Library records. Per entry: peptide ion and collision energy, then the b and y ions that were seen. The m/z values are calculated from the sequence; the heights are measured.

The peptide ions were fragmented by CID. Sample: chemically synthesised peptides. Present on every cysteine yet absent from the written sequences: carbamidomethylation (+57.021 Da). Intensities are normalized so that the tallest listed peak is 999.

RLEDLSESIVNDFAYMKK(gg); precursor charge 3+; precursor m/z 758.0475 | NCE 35
[
257.635=120 (b4++)
261.156=240 (y1)
270.192=40 (b2)
314.177=30 (b5++)
342.181=40 (y4++)
357.693=70 (b6++)
377.699=40 (y5++)
389.251=380 (y2)
399.235=120 (b3)
422.214=30 (b7++)
451.234=70 (y6++)
465.730=130 (b8++)
508.747=80 (y7++)
514.262=300 (b4)
520.291=470 (y3)
522.272=110 (b9++)
565.769=100 (y8++)
571.806=290 (b10++)
615.303=250 (y9++)
627.346=410 (b5)
628.828=260 (b11++)
671.845=200 (y10++)
683.354=999 (y4)
686.341=420 (b12++)
714.378=400 (b6)
715.361=340 (y11++)
779.882=60 (y12++)
795.394=150 (b14++)
823.398=100 (y13++)
843.421=330 (b7)
876.926=280 (b15++)
879.940=110 (y14++)
901.460=539 (y6)
930.453=380 (b8)
937.454=90 (y15++)
942.446=130 (b16++)
1001.975=90 (y16++)
1006.493=210 (b17++)
1016.487=400 (y7)
1043.537=599 (b9)
1058.517=40 (y17++)
1130.530=430 (y8)
1142.605=250 (b10)
1229.598=190 (y9)
1256.648=70 (b11)
1342.682=30 (y10)
1371.675=100 (b12)
1429.714=20 (y11)
1589.781=30 (b14)
1752.844=10 (b15)
]

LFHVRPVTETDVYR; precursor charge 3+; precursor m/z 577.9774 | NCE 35
[
261.160=10 (b2)
398.219=50 (b3)
425.258=10 (b7++)
437.251=40 (y3)
475.782=20 (b8++)
491.746=999 (y8++)
497.287=20 (b4)
540.303=200 (b9++)
552.278=30 (y4)
618.323=90 (y10++)
648.341=50 (b11++)
653.325=40 (y5)
667.857=180 (y11++)
736.386=420 (y12++)
782.368=10 (y6)
809.920=20 (y13++)
883.416=10 (y7)
1079.600=10 (b9)
]

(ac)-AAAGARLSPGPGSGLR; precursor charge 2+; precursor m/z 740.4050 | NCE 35
[
256.129=190 (b3)
288.203=20 (y2)
313.151=390 (b4)
345.224=50 (y3)
370.706=10 (y8++)
384.188=210 (b5)
414.222=60 (y9++)
432.257=60 (y4)
447.743=20 (b10++)
489.278=60 (y5)
496.270=20 (b11++)
524.780=30 (b12++)
540.289=599 (b6)
548.815=110 (y11++)
568.296=40 (b13++)
584.333=160 (y12++)
586.331=220 (y6)
596.807=20 (b14++)
612.844=60 (y13++)
643.352=200 (y7)
648.363=190 (y14++)
653.373=370 (b7)
683.881=60 (y15++)
827.437=999 (y9)
837.458=20 (b9)
894.479=390 (b10)
940.521=839 (y10)
991.532=30 (b11)
1048.553=180 (b12)
1135.585=170 (b13)
1192.607=200 (b14)
1305.691=380 (b15)
]

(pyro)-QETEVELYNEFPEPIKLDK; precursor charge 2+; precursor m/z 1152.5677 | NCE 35
[
342.130=50 (b3)
375.224=50 (y3)
471.172=270 (b4)
503.319=140 (y4)
570.241=340 (b5)
608.335=10 (y10++)
616.403=30 (y5)
665.356=30 (y11++)
699.283=529 (b6)
713.456=450 (y6)
746.888=50 (y12++)
803.430=170 (y13++)
812.367=370 (b7)
842.498=50 (y7)
867.951=170 (y14++)
917.485=300 (y15++)
939.551=999 (y8)
965.459=10 (b16++)
975.431=150 (b8)
982.007=50 (y16++)
1022.002=50 (b17++)
1032.530=120 (y17++)
1079.515=30 (b18++)
1086.619=709 (y9)
1089.474=60 (b9)
1097.052=50 (y18++)
1215.662=200 (y10)
1218.516=609 (b10)
1329.705=739 (y11)
1365.584=40 (b11)
1492.768=749 (y12)
1605.852=330 (y13)
1688.733=10 (b14)
1734.895=210 (y14)
1833.963=20 (y15)
]